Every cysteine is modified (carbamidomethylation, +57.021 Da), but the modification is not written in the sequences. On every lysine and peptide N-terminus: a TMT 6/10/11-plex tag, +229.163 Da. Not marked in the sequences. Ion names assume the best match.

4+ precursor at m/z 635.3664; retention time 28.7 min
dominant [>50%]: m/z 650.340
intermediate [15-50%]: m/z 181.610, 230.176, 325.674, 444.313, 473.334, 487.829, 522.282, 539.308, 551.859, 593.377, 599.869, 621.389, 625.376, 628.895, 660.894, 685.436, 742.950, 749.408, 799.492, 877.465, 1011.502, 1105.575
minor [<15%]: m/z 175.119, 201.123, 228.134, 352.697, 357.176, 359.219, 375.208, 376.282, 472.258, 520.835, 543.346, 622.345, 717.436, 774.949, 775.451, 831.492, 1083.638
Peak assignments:
y1: 376.282
y2: 473.334
y4++: 444.313
y5++: 487.829
y6++: 551.859
y7++: 625.376
y8++: 660.894
y9++: 717.436
y10++: 774.949
y11++: 831.492
b1: 359.219
b2: 522.282
b3: 650.340
b4: 749.408
b5: 877.465
b7: 1105.575
y6-NH3++: 543.346
y7-CH4SO++: 593.377
y8-CH4SO++: 628.895
y9-CH4SO++: 685.436
y10-CH4SO++: 742.950
y11-CH4SO++: 799.492
a3: 622.345
int QV: 228.134
y10++ isotope: 775.451
Assignment: EYQVQLDIAM(+15.99)QSGKPK (prob. 0.99)
Elemental formula: C104[13C]12H191N24[15N]3O33S
Theoretical neutral mass: 2537.4132 Da
Explained intensity: 74%
Cleavages seen: 14 of 15
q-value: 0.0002
Protein: Elongation factor Ts (tsf, P0A6P3)
Residues: 194-209
Taxon: Escherichia coli

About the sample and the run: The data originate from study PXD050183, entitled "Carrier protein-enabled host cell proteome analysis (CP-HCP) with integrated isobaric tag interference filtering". This sample is of Escherichia coli origin. Enzymatic digestion was performed using trypsin. Instrument = Orbitrap Fusion; fragmentation = HCD.